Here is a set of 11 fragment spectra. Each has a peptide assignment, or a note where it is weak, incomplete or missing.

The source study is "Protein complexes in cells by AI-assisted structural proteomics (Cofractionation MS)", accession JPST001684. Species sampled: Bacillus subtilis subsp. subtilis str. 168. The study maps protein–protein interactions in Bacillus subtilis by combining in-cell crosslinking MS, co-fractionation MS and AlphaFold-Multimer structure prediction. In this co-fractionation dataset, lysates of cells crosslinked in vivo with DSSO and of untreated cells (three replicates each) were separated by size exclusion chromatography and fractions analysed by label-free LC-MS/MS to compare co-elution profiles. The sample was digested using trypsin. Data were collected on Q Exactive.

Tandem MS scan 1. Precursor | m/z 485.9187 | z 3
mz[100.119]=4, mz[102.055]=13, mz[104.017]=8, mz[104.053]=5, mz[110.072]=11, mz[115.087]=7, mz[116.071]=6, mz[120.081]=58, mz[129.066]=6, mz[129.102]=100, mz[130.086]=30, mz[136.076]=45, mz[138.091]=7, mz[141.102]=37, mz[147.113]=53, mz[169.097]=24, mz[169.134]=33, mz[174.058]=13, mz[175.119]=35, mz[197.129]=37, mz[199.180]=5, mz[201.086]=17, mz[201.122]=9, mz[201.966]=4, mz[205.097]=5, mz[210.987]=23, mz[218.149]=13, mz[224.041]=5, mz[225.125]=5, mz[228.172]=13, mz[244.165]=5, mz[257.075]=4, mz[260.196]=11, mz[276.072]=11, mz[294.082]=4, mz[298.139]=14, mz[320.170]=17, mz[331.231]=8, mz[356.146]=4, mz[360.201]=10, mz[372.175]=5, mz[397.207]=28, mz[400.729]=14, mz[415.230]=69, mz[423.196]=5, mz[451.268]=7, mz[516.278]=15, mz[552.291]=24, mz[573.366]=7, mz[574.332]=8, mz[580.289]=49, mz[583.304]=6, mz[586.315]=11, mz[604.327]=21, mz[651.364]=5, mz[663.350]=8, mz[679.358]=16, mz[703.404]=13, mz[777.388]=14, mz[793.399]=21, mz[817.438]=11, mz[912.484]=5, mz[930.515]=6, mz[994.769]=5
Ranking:
#1 RYPYVNFTPE(me)R, highly likely, 90%
Interpreted peaks:
mz[100.119]=4 (?), mz[102.055]=13 (?), mz[104.017]=8 (?), mz[104.053]=5 (?), mz[110.072]=11 (?), mz[115.087]=7 (?), mz[116.071]=6 (?), mz[120.081]=58 (immonium F), mz[129.066]=6 (?), mz[129.102]=100 (?), mz[130.086]=30 (?), mz[136.076]=45 (immonium Y), mz[138.091]=7 (?), mz[141.102]=37 (?), mz[147.113]=53 (?), mz[169.097]=24 (?), mz[169.134]=33 (?), mz[174.058]=13 (?), mz[175.119]=35 (y1), mz[197.129]=37 (?), mz[199.180]=5 (?), mz[201.086]=17 (?), mz[201.122]=9 (?), mz[201.966]=4 (?), mz[205.097]=5 (?), mz[210.987]=23 (?), mz[218.149]=13 (?), mz[224.041]=5 (?), mz[225.125]=5 (?), mz[228.172]=13 (?), mz[244.165]=5 (?), mz[257.075]=4 (?), mz[260.196]=11 (?), mz[276.072]=11 (?), mz[294.082]=4 (?), mz[298.139]=14 (?), mz[320.170]=17 (b2), mz[331.231]=8 (?), mz[356.146]=4 (?), mz[360.201]=10 (?), mz[372.175]=5 (?), mz[397.207]=28 (b6++), mz[400.729]=14 (?), mz[415.230]=69 (y3), mz[423.196]=5 (?), mz[451.268]=7 (?), mz[516.278]=15 (y4), mz[552.291]=24 (a4), mz[573.366]=7 (?), mz[574.332]=8 (?), mz[580.289]=49 (b4), mz[583.304]=6 (?), mz[586.315]=11 (?), mz[604.327]=21 (?), mz[651.364]=5 (a5), mz[663.350]=8 (y5), mz[679.358]=16 (b5), mz[703.404]=13 (?), mz[777.388]=14 (y6), mz[793.399]=21 (b6), mz[817.438]=11 (?), mz[912.484]=5 (?), mz[930.515]=6 (?), mz[994.769]=5 (?)

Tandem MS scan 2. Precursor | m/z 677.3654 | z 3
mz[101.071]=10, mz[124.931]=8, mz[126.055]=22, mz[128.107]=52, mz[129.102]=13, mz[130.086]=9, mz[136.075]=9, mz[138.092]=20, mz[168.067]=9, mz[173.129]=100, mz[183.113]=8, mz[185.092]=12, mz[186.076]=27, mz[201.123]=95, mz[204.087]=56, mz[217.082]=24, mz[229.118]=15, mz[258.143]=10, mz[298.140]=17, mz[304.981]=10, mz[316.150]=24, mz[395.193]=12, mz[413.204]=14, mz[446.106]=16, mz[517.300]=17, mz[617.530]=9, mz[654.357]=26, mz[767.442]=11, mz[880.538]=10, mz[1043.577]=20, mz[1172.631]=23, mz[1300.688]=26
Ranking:
#1 VTDLTTVQEYLLHE(me)VQK, highly likely, 85%
Interpreted peaks:
mz[101.071]=10 (immonium Q), mz[124.931]=8 (?), mz[126.055]=22 (?), mz[128.107]=52 (?), mz[129.102]=13 (y1-H2O), mz[130.086]=9 (y1-NH3), mz[136.075]=9 (immonium Y), mz[138.092]=20 (y2++), mz[168.067]=9 (?), mz[173.129]=100 (a2), mz[183.113]=8 (b2-H2O), mz[185.092]=12 (?), mz[186.076]=27 (?), mz[201.123]=95 (b2), mz[204.087]=56 (?), mz[217.082]=24 (internal-TD), mz[229.118]=15 (internal-DL), mz[258.143]=10 (y2-NH3), mz[298.140]=17 (b3-H2O), mz[304.981]=10 (?), mz[316.150]=24 (b3), mz[395.193]=12 (?), mz[413.204]=14 (?), mz[446.106]=16 (?), mz[517.300]=17 (y4), mz[617.530]=9 (?), mz[654.357]=26 (y5), mz[767.442]=11 (y6), mz[880.538]=10 (?), mz[1043.577]=20 (?), mz[1172.631]=23 (y9), mz[1300.688]=26 (y10)

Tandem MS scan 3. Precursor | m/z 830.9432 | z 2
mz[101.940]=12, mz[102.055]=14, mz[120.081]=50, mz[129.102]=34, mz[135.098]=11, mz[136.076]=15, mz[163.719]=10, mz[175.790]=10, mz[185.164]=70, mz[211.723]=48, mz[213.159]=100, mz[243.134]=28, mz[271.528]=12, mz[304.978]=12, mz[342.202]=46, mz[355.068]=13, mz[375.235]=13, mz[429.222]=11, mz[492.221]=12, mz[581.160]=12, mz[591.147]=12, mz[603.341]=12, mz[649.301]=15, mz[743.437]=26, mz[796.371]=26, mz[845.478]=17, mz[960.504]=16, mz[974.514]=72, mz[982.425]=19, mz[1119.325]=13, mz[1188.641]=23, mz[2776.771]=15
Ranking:
#1 VLEMTIEELDLSVR(me), more likely than not, 65%
#2 VLEMTIEELD(me)LSVR, less likely, 20%
Interpreted peaks for the first candidate:
mz[101.940]=12 (?), mz[102.055]=14 (immonium E), mz[120.081]=50 (?), mz[129.102]=34 (?), mz[135.098]=11 (?), mz[136.076]=15 (?), mz[163.719]=10 (?), mz[175.790]=10 (?), mz[185.164]=70 (a2), mz[211.723]=48 (?), mz[213.159]=100 (b2), mz[243.134]=28 (internal-LE), mz[271.528]=12 (?), mz[304.978]=12 (?), mz[342.202]=46 (b3), mz[355.068]=13 (?), mz[375.235]=13 (y3), mz[429.222]=11 (?), mz[492.221]=12 (?), mz[581.160]=12 (?), mz[591.147]=12 (?), mz[603.341]=12 (y5), mz[649.301]=15 (?), mz[743.437]=26 (?), mz[796.371]=26 (?), mz[845.478]=17 (y7), mz[960.504]=16 (?), mz[974.514]=72 (y8), mz[982.425]=19 (?), mz[1119.325]=13 (?), mz[1188.641]=23 (y10), mz[2776.771]=15 (?)

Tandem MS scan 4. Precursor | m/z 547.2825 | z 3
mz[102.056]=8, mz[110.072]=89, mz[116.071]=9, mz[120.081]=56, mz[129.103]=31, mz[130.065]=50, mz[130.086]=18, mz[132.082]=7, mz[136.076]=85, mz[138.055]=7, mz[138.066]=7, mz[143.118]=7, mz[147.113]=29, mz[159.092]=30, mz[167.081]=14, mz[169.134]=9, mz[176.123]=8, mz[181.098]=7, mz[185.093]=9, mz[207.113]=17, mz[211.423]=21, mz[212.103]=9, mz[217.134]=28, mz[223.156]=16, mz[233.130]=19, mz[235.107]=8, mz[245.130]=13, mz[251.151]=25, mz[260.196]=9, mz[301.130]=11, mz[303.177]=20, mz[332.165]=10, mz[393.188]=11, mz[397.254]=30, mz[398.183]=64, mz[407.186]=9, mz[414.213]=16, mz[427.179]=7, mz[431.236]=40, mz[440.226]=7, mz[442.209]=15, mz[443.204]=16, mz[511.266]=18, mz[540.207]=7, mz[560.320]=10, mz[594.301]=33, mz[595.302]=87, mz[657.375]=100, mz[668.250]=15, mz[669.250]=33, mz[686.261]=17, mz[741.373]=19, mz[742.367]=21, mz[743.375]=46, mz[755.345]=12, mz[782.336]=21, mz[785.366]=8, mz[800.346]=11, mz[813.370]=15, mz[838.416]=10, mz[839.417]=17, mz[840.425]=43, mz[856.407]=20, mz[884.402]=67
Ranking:
#1 N(deam)GNRPSWAVPYHIK, highly likely, 90%
#2 NGN(deam)RPSWAVPYHIK, less likely, 5%
Interpreted peaks for the first candidate:
mz[102.056]=8 (?), mz[110.072]=89 (immonium H), mz[116.071]=9 (?), mz[120.081]=56 (?), mz[129.103]=31 (y1-H2O), mz[130.065]=50 (?), mz[130.086]=18 (y1-NH3), mz[132.082]=7 (?), mz[136.076]=85 (immonium Y), mz[138.055]=7 (?), mz[138.066]=7 (?), mz[143.118]=7 (?), mz[147.113]=29 (y1), mz[159.092]=30 (immonium W), mz[167.081]=14 (?), mz[169.134]=9 (?), mz[176.123]=8 (?), mz[181.098]=7 (?), mz[185.093]=9 (?), mz[207.113]=17 (?), mz[211.423]=21 (?), mz[212.103]=9 (?), mz[217.134]=28 (?), mz[223.156]=16 (?), mz[233.130]=19 (?), mz[235.107]=8 (?), mz[245.130]=13 (?), mz[251.151]=25 (?), mz[260.196]=9 (y2), mz[301.130]=11 (?), mz[303.177]=20 (?), mz[332.165]=10 (?), mz[393.188]=11 (?), mz[397.254]=30 (y3), mz[398.183]=64 (b7-H2O++), mz[407.186]=9 (b7++), mz[414.213]=16 (internal-YHI), mz[427.179]=7 (?), mz[431.236]=40 (?), mz[440.226]=7 (?), mz[442.209]=15 (internal-PSWA), mz[443.204]=16 (b4), mz[511.266]=18 (internal-PYHI), mz[540.207]=7 (?), mz[560.320]=10 (y4), mz[594.301]=33 (?), mz[595.302]=87 (?), mz[657.375]=100 (y5), mz[668.250]=15 (?), mz[669.250]=33 (?), mz[686.261]=17 (?), mz[741.373]=19 (?), mz[742.367]=21 (?), mz[743.375]=46 (?), mz[755.345]=12 (?), mz[782.336]=21 (?), mz[785.366]=8 (a7), mz[800.346]=11 (?), mz[813.370]=15 (b7), mz[838.416]=10 (?), mz[839.417]=17 (?), mz[840.425]=43 (?), mz[856.407]=20 (a8), mz[884.402]=67 (b8)

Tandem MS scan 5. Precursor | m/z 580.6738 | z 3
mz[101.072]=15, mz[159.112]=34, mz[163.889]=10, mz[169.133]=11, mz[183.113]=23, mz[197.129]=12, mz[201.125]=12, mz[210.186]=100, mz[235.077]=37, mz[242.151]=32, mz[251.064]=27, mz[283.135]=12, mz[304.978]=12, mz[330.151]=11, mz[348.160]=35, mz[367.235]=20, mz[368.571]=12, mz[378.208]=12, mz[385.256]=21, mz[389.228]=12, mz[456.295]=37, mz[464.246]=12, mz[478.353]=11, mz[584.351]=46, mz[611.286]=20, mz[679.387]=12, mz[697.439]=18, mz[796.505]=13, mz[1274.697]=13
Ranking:
#1 EGLLSMLLSVLQAPVR(me), about even, 40%
Interpreted peaks:
mz[101.072]=15 (immonium Q), mz[159.112]=34 (?), mz[163.889]=10 (?), mz[169.133]=11 (?), mz[183.113]=23 (?), mz[197.129]=12 (?), mz[201.125]=12 (?), mz[210.186]=100 (?), mz[235.077]=37 (?), mz[242.151]=32 (?), mz[251.064]=27 (?), mz[283.135]=12 (?), mz[304.978]=12 (?), mz[330.151]=11 (?), mz[348.160]=35 (?), mz[367.235]=20 (?), mz[368.571]=12 (?), mz[378.208]=12 (?), mz[385.256]=21 (y3), mz[389.228]=12 (?), mz[456.295]=37 (y4), mz[464.246]=12 (?), mz[478.353]=11 (?), mz[584.351]=46 (y5), mz[611.286]=20 (?), mz[679.387]=12 (?), mz[697.439]=18 (y6), mz[796.505]=13 (y7), mz[1274.697]=13 (?)

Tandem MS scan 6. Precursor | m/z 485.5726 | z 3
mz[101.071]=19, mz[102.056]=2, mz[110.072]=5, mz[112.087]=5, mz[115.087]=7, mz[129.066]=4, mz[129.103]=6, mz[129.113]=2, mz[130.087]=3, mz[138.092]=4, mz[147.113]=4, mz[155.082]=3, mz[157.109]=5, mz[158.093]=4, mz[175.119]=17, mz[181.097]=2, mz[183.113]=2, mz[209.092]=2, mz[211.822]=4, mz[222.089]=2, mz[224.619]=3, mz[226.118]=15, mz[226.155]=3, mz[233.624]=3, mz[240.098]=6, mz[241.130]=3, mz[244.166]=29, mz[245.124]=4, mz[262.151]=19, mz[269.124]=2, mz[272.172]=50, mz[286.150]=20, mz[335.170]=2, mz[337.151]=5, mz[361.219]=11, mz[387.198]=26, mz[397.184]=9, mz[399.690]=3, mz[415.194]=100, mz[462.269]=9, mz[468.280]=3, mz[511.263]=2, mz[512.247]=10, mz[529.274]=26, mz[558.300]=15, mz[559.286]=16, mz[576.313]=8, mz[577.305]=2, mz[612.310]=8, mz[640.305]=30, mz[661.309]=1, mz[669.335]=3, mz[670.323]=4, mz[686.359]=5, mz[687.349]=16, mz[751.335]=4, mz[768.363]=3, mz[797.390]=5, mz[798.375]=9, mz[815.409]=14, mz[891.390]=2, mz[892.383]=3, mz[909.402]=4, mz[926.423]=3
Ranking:
#1 REEPQQQ(-nh3)NTVSR, about even, 50%
#2 REEPQQQN(-nh3)TVSR, less likely, 25%
Interpreted peaks for the first candidate:
mz[101.071]=19 (immonium Q), mz[102.056]=2 (immonium E), mz[110.072]=5 (?), mz[112.087]=5 (immonium R-NH3), mz[115.087]=7 (?), mz[129.066]=4 (?), mz[129.103]=6 (?), mz[129.113]=2 (a1), mz[130.087]=3 (?), mz[138.092]=4 (?), mz[147.113]=4 (?), mz[155.082]=3 (?), mz[157.109]=5 (y1-H2O), mz[158.093]=4 (y1-NH3), mz[175.119]=17 (y1), mz[181.097]=2 (?), mz[183.113]=2 (?), mz[209.092]=2 (?), mz[211.822]=4 (?), mz[222.089]=2 (?), mz[224.619]=3 (?), mz[226.118]=15 (internal-PQ), mz[226.155]=3 (?), mz[233.624]=3 (?), mz[240.098]=6 (internal-QQ(-nh3)), mz[241.130]=3 (?), mz[244.166]=29 (?), mz[245.124]=4 (y2-NH3), mz[262.151]=19 (y2), mz[269.124]=2 (b2-NH3), mz[272.172]=50 (?), mz[286.150]=20 (b2), mz[335.170]=2 (y6-H2O++), mz[337.151]=5 (?), mz[361.219]=11 (y3), mz[387.198]=26 (a3), mz[397.184]=9 (b3-H2O), mz[399.690]=3 (y7-NH3++), mz[415.194]=100 (b3), mz[462.269]=9 (y4), mz[468.280]=3 (?), mz[511.263]=2 (?), mz[512.247]=10 (b4), mz[529.274]=26 (?), mz[558.300]=15 (y5-H2O), mz[559.286]=16 (y5-NH3), mz[576.313]=8 (y5), mz[577.305]=2 (?), mz[612.310]=8 (a5), mz[640.305]=30 (b5), mz[661.309]=1 (?), mz[669.335]=3 (y6-H2O), mz[670.323]=4 (y6-NH3), mz[686.359]=5 (?), mz[687.349]=16 (y6), mz[751.335]=4 (b6-NH3), mz[768.363]=3 (b6), mz[797.390]=5 (y7-H2O), mz[798.375]=9 (y7-NH3), mz[815.409]=14 (y7), mz[891.390]=2 (?), mz[892.383]=3 (?), mz[909.402]=4 (?), mz[926.423]=3 (y8-NH3)

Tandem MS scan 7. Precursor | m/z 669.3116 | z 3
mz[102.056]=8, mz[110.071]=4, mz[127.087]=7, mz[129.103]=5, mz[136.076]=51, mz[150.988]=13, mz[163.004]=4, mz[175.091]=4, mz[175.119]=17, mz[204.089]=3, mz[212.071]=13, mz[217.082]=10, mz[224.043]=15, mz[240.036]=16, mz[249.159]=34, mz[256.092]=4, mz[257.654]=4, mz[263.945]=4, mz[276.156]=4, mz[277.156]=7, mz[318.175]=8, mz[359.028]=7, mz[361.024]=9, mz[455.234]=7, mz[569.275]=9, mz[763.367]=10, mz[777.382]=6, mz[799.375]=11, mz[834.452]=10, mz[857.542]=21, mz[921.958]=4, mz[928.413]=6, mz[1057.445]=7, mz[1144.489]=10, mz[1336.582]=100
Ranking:
#1 YISRDQVSEEETNHE(me)R, highly likely, 90%
Interpreted peaks:
mz[102.056]=8 (immonium E), mz[110.071]=4 (immonium H), mz[127.087]=7 (?), mz[129.103]=5 (?), mz[136.076]=51 (immonium Y), mz[150.988]=13 (?), mz[163.004]=4 (?), mz[175.091]=4 (?), mz[175.119]=17 (y1), mz[204.089]=3 (?), mz[212.071]=13 (?), mz[217.082]=10 (internal-SE), mz[224.043]=15 (?), mz[240.036]=16 (?), mz[249.159]=34 (a2), mz[256.092]=4 (?), mz[257.654]=4 (?), mz[263.945]=4 (?), mz[276.156]=4 (?), mz[277.156]=7 (b2), mz[318.175]=8 (y2), mz[359.028]=7 (?), mz[361.024]=9 (?), mz[455.234]=7 (y3), mz[569.275]=9 (y4), mz[763.367]=10 (b6), mz[777.382]=6 (?), mz[799.375]=11 (y6), mz[834.452]=10 (?), mz[857.542]=21 (?), mz[921.958]=4 (?), mz[928.413]=6 (y7), mz[1057.445]=7 (y8), mz[1144.489]=10 (y9), mz[1336.582]=100 (b11)

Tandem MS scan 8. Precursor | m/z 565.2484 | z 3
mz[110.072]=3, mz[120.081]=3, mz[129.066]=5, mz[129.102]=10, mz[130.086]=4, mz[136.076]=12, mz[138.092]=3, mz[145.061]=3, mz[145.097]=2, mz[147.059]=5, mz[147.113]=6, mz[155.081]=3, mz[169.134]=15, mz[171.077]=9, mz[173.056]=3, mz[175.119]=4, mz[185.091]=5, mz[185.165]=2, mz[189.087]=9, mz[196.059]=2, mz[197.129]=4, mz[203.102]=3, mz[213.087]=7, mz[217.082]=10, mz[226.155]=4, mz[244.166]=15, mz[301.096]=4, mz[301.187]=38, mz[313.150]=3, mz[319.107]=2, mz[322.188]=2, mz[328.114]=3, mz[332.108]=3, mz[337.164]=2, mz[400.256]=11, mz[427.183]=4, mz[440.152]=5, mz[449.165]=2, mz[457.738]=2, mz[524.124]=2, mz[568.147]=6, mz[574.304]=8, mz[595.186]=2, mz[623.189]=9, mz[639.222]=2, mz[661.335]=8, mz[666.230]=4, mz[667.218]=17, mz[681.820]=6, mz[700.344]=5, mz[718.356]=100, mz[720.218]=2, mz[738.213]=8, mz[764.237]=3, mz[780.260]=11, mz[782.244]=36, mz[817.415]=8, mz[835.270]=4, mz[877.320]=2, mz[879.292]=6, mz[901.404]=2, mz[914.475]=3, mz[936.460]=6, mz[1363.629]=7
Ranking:
#1 TDDPDVDPVGSC(pam)VGPK and a sodium ion in place of a proton (+21.982 Da), position not fixed by the fragments, about even, 40%
Interpreted peaks:
mz[110.072]=3 (?), mz[120.081]=3 (?), mz[129.066]=5 (?), mz[129.102]=10 (y1-H2O), mz[130.086]=4 (y1-NH3), mz[136.076]=12 (?), mz[138.092]=3 (?), mz[145.061]=3 (internal-GS), mz[145.097]=2 (?), mz[147.059]=5 (?), mz[147.113]=6 (y1), mz[155.081]=3 (internal-GP), mz[169.134]=15 (internal-PV-CO), mz[171.077]=9 (?), mz[173.056]=3 (?), mz[175.119]=4 (?), mz[185.091]=5 (internal-DP-CO), mz[185.165]=2 (?), mz[189.087]=9 (a2), mz[196.059]=2 (?), mz[197.129]=4 (internal-PV), mz[203.102]=3 (?), mz[213.087]=7 (internal-DP), mz[217.082]=10 (b2), mz[226.155]=4 (y2-H2O), mz[244.166]=15 (y2), mz[301.096]=4 (internal-GSC[+71.0371]-H2O), mz[301.187]=38 (y3), mz[313.150]=3 (?), mz[319.107]=2 (internal-GSC[+71.0371]), mz[322.188]=2 (?), mz[328.114]=3 (internal-DDP), mz[332.108]=3 (b3), mz[337.164]=2 (?), mz[400.256]=11 (y4), mz[427.183]=4 (internal-DPDV), mz[440.152]=5 (?), mz[449.165]=2 (internal-PDVD[+21.9819]), mz[457.738]=2 (y9++), mz[524.124]=2 (?), mz[568.147]=6 (?), mz[574.304]=8 (y5), mz[595.186]=2 (?), mz[623.189]=9 (?), mz[639.222]=2 (?), mz[661.335]=8 (y6), mz[666.230]=4 (?), mz[667.218]=17 (?), mz[681.820]=6 (y13++), mz[700.344]=5 (y7-H2O), mz[718.356]=100 (y7), mz[720.218]=2 (?), mz[738.213]=8 (?), mz[764.237]=3 (?), mz[780.260]=11 (b7), mz[782.244]=36 (?), mz[817.415]=8 (?), mz[835.270]=4 (?), mz[877.320]=2 (b8), mz[879.292]=6 (?), mz[901.404]=2 (?), mz[914.475]=3 (y9), mz[936.460]=6 (?), mz[1363.629]=7 (?)

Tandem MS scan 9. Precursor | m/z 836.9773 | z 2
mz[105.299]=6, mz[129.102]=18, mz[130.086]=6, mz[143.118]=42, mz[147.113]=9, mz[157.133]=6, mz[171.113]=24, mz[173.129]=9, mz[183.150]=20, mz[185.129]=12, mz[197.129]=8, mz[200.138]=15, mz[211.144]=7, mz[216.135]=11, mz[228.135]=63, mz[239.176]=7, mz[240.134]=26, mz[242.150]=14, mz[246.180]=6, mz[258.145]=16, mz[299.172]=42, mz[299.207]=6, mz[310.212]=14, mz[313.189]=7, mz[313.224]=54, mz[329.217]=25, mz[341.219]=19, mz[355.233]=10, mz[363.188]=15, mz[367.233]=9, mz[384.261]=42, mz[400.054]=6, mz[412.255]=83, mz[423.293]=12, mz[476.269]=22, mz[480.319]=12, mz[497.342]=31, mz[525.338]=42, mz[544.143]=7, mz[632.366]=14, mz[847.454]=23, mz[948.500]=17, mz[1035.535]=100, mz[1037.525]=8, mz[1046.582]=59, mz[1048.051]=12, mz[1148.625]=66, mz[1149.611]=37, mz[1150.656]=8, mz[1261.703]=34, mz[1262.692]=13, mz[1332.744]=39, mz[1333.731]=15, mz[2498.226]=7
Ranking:
#1 GLGIAIISTSQGVLTDK, almost certain, 99%
Interpreted peaks:
mz[105.299]=6 (?), mz[129.102]=18 (y1-H2O), mz[130.086]=6 (y1-NH3), mz[143.118]=42 (a2), mz[147.113]=9 (y1), mz[157.133]=6 (internal-IA-CO), mz[171.113]=24 (b2), mz[173.129]=9 (?), mz[183.150]=20 (?), mz[185.129]=12 (internal-IA), mz[197.129]=8 (?), mz[200.138]=15 (a3), mz[211.144]=7 (?), mz[216.135]=11 (?), mz[228.135]=63 (b3), mz[239.176]=7 (?), mz[240.134]=26 (?), mz[242.150]=14 (internal-GIA), mz[246.180]=6 (?), mz[258.145]=16 (?), mz[299.172]=42 (?), mz[299.207]=6 (?), mz[310.212]=14 (?), mz[313.189]=7 (?), mz[313.224]=54 (a4), mz[329.217]=25 (?), mz[341.219]=19 (b4), mz[355.233]=10 (internal-LGIA), mz[363.188]=15 (y3), mz[367.233]=9 (?), mz[384.261]=42 (a5), mz[400.054]=6 (?), mz[412.255]=83 (b5), mz[423.293]=12 (?), mz[476.269]=22 (y4), mz[480.319]=12 (?), mz[497.342]=31 (a6), mz[525.338]=42 (b6), mz[544.143]=7 (?), mz[632.366]=14 (y6), mz[847.454]=23 (y8), mz[948.500]=17 (y9), mz[1035.535]=100 (y10), mz[1037.525]=8 (?), mz[1046.582]=59 (?), mz[1048.051]=12 (?), mz[1148.625]=66 (y11), mz[1149.611]=37 (?), mz[1150.656]=8 (?), mz[1261.703]=34 (y12), mz[1262.692]=13 (?), mz[1332.744]=39 (y13), mz[1333.731]=15 (?), mz[2498.226]=7 (?)

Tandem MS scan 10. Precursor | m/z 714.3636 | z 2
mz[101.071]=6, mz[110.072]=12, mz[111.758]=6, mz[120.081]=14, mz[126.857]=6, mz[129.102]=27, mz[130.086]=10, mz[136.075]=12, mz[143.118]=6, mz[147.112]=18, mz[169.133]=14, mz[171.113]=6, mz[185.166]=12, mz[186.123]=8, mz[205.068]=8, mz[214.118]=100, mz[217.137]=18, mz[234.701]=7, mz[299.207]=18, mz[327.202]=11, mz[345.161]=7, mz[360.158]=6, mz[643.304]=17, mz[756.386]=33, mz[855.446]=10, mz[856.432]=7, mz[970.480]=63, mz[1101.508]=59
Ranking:
#1 GGVIMDVIN(-nh3)AEQAK, about even, 60%
#2 GGVIMDVINAEQ(-nh3)AK, less likely, 10%
Interpreted peaks for the first candidate:
mz[101.071]=6 (immonium Q), mz[110.072]=12 (?), mz[111.758]=6 (?), mz[120.081]=14 (?), mz[126.857]=6 (?), mz[129.102]=27 (y1-H2O), mz[130.086]=10 (y1-NH3), mz[136.075]=12 (?), mz[143.118]=6 (?), mz[147.112]=18 (y1), mz[169.133]=14 (?), mz[171.113]=6 (?), mz[185.166]=12 (?), mz[186.123]=8 (a3), mz[205.068]=8 (?), mz[214.118]=100 (b3), mz[217.137]=18 (?), mz[234.701]=7 (?), mz[299.207]=18 (a4), mz[327.202]=11 (b4), mz[345.161]=7 (?), mz[360.158]=6 (internal-IMD), mz[643.304]=17 (y6), mz[756.386]=33 (y7), mz[855.446]=10 (y8), mz[856.432]=7 (?), mz[970.480]=63 (y9), mz[1101.508]=59 (?)

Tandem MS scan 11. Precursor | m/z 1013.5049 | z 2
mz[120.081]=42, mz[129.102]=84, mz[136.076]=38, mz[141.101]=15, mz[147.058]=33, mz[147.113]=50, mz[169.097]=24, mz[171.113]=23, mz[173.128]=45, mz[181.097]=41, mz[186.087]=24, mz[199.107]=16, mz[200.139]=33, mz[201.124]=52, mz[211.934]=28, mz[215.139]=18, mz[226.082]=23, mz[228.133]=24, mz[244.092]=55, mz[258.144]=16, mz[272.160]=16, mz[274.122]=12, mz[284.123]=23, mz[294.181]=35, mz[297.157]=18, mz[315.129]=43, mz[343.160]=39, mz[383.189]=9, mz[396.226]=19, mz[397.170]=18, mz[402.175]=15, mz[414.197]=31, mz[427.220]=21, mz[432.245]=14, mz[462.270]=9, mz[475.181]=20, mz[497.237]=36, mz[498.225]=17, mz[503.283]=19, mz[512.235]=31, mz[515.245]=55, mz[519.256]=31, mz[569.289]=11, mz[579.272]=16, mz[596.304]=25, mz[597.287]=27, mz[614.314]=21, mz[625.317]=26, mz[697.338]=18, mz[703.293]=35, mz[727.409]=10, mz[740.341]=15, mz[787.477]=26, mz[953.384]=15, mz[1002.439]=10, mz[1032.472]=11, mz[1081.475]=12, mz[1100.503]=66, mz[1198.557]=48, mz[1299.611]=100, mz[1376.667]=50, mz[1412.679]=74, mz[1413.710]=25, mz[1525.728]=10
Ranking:
#1 SIANEVITVPFN(deam)DIDSYK, highly likely, 95%
Interpreted peaks:
mz[120.081]=42 (immonium F), mz[129.102]=84 (y1-H2O), mz[136.076]=38 (immonium Y), mz[141.101]=15 (?), mz[147.058]=33 (?), mz[147.113]=50 (y1), mz[169.097]=24 (?), mz[171.113]=23 (?), mz[173.128]=45 (a2), mz[181.097]=41 (?), mz[186.087]=24 (internal-AN), mz[199.107]=16 (?), mz[200.139]=33 (?), mz[201.124]=52 (b2), mz[211.934]=28 (?), mz[215.139]=18 (internal-IT), mz[226.082]=23 (internal-NE-H2O), mz[228.133]=24 (?), mz[244.092]=55 (internal-NE), mz[258.144]=16 (?), mz[272.160]=16 (b3), mz[274.122]=12 (?), mz[284.123]=23 (?), mz[294.181]=35 (?), mz[297.157]=18 (?), mz[315.129]=43 (internal-ANE), mz[343.160]=39 (internal-NEV), mz[383.189]=9 (?), mz[396.226]=19 (?), mz[397.170]=18 (?), mz[402.175]=15 (?), mz[414.197]=31 (internal-ANEV), mz[427.220]=21 (?), mz[432.245]=14 (?), mz[462.270]=9 (?), mz[475.181]=20 (internal-PFN(deam)D), mz[497.237]=36 (b5-H2O), mz[498.225]=17 (b5-NH3), mz[503.283]=19 (?), mz[512.235]=31 (y4), mz[515.245]=55 (b5), mz[519.256]=31 (?), mz[569.289]=11 (?), mz[579.272]=16 (?), mz[596.304]=25 (b6-H2O), mz[597.287]=27 (b6-NH3), mz[614.314]=21 (b6), mz[625.317]=26 (y5), mz[697.338]=18 (?), mz[703.293]=35 (internal-PFN(deam)DID), mz[727.409]=10 (?), mz[740.341]=15 (y6), mz[787.477]=26 (?), mz[953.384]=15 (?), mz[1002.439]=10 (y8), mz[1032.472]=11 (?), mz[1081.475]=12 (y9-H2O), mz[1100.503]=66 (?), mz[1198.557]=48 (y10), mz[1299.611]=100 (y11), mz[1376.667]=50 (?), mz[1412.679]=74 (y12), mz[1413.710]=25 (?), mz[1525.728]=10 (?)